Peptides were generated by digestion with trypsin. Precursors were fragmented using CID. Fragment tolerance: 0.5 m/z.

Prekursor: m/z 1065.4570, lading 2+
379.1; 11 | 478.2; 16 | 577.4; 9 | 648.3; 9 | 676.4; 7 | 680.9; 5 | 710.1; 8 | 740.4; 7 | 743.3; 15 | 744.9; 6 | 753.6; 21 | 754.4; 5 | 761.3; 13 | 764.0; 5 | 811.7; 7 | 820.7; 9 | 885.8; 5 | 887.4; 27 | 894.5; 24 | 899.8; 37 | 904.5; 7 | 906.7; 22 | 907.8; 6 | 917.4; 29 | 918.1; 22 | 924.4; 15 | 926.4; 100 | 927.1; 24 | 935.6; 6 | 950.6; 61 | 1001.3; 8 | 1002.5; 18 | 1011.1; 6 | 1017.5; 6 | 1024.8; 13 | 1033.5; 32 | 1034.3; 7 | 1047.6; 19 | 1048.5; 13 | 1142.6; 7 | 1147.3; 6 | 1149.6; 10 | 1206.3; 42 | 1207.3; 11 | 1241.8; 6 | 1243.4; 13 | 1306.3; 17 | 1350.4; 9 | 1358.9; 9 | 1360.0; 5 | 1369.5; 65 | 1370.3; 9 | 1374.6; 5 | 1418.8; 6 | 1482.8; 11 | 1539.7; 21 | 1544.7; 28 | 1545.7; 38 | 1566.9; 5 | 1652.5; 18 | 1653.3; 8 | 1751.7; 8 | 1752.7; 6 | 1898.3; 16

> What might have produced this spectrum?
YDPNTGIYGM(ox)DFYVVM(ox)GR - 0.90

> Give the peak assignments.
y3+	379.1
y4+	478.2
y5+	577.4
b6+	648.3
y11-H2O++	676.4
y6+	740.4
b7-H2O+	743.3
b7+	761.3
y14++	820.7
y7+	887.4
y16-H2O++	917.4
b8+	924.4
y16++	926.4
y8+	1002.5
y9+	1149.6
y10+	1206.3
y10+ iso1	1207.3
b11+	1243.4
y11+	1369.5
y11+ iso1	1370.3
y12+	1482.8
y13+	1539.7
b15+	1751.7
b15+ iso1	1752.7